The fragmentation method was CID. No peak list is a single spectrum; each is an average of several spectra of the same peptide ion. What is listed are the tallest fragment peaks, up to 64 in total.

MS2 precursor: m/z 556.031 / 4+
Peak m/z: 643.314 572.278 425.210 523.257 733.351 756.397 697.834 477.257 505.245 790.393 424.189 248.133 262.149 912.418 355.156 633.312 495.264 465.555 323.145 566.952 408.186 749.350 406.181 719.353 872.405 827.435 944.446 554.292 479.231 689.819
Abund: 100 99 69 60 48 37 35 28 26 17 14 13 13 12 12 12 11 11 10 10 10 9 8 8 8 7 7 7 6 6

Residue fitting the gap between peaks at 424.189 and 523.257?
The peaks are 99.068 apart, matching valine (V) with residue mass 99.068.

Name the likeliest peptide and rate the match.
GAGHTVPEYKPQEALAFYSR - 99%

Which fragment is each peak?
y2 = 262.149 | b4 = 323.145 | internal PQE = 355.156 | b5-H2O = 406.181 | y3-NH3 = 408.186 | b5 = 424.189 | y3 = 425.210 | b13+++ = 465.555 | a6 = 495.264 | b6-H2O = 505.245 | b6 = 523.257 | y14+++ = 566.952 | y4 = 572.278 | b12++ = 633.312 | y5 = 643.314 | b13++ = 697.834 | b14++ = 733.351 | b8 = 749.350 | y6 = 756.397 | y7 = 827.435 | b9 = 912.418